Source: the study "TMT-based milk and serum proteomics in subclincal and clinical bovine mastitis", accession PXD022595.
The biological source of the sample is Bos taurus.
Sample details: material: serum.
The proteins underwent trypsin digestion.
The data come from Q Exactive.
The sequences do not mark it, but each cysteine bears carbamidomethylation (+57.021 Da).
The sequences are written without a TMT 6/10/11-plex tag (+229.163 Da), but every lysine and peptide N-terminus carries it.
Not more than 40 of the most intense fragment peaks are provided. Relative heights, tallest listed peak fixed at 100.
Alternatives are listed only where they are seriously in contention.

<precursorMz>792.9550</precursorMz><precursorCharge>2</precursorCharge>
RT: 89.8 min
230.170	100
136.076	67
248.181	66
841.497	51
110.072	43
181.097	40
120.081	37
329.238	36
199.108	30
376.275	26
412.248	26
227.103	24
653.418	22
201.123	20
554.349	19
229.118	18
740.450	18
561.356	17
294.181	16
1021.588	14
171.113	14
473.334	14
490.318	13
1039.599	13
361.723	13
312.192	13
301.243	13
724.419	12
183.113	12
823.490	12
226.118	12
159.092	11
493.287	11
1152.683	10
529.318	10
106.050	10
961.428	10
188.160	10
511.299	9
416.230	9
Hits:
1. VPQVSTPTLVEVS (99%)
PTMs: only the fixed ones | Error: -1.2 ppm | Cleavages seen: 8 of 12 | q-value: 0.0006 | Precursor neutral mass: 1583.895 Da | Specificity: one end was not made by the enzyme | Order taken from the database: P2-Q3, P7-T8, V10-V12
Ions assigned: y1 106.050; whole tag 230.170; int(PTL-H2O) 294.181; a1 301.243; int(PTL) 312.192; b1 329.238; b3 554.349; b4 653.418; b5 740.450; b6-H2O 823.490; b6 841.497; b8-H2O 1021.588; b8 1039.599; b9 1152.683